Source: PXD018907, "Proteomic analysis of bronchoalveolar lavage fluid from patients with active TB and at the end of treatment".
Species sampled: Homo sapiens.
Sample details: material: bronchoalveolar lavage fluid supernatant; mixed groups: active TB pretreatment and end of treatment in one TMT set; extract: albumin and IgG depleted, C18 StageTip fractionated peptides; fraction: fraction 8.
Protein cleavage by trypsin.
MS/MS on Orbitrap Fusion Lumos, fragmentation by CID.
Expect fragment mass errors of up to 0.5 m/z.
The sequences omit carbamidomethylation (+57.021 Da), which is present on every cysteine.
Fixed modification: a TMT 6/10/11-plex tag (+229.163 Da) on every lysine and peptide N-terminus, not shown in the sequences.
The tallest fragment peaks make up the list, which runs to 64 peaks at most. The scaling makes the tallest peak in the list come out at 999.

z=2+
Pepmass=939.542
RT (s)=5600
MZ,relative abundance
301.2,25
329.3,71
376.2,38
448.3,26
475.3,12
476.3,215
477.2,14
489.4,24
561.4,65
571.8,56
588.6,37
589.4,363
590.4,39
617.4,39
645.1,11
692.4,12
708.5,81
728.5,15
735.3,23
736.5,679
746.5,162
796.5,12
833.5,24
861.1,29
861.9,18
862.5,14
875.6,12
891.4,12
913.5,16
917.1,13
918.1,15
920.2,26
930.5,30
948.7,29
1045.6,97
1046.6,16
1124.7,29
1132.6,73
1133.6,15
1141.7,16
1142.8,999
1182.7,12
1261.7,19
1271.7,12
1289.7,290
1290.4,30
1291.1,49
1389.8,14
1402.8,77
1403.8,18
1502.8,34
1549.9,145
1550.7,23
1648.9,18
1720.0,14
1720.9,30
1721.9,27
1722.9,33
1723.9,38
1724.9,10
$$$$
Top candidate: VKEDSDEQIK
Probability correct: 0.99
PTMs: only the fixed ones | Explained intensity: 18% | Protein match: Uveal autoantigen with coiled-coil domains and ankyrin repeats (UACA, Q9BZF9) | Residues: 484-493 | Protein's organism: Homo sapiens
Assigned peaks:
301.2,a1
329.3,b1
376.2,y1
489.4,y2
617.4,y3
746.5,y4
913.5,b4-NH3
948.7,y6
1045.6,y7-H2O
1132.6,b6
1133.6,b6 13C
1261.7,b7
1502.8,b9
1549.9,y9
1550.7,y9 13C